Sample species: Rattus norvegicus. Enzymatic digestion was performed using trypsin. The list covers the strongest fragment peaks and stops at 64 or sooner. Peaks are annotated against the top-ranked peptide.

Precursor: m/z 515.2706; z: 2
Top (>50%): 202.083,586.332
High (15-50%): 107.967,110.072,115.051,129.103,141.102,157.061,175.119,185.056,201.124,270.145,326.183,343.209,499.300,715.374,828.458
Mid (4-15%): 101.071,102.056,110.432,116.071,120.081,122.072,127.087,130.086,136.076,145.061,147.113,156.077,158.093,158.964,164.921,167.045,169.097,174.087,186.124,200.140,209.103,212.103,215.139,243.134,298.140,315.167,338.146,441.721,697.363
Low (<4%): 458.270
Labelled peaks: 102.056 [immonium E] | 141.102 [int(PA-CO)] | 145.061 [int(SG)] | 158.093 [y1-NH3] | 169.097 [int(PA)] | 174.087 [a2] | 175.119 [y1] | 185.056 [b2-NH3] | 202.083 [b2] | 215.139 [int(LE-CO)] | 243.134 [int(LE)] | 298.140 [b3-NH3] | 315.167 [b3] | 326.183 [y3-NH3] | 343.209 [y3] | 499.300 [y5] | 586.332 [y6] | 697.363 [y7-H2O] | 715.374 [y7] | 828.458 [y8]
Rank 1: SNLESGVPAR
Reliability: very high, 99%
Cleavages seen: 6 of 9
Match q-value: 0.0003
Observed mass: 1028.527 Da
Termini: one end was not made by the enzyme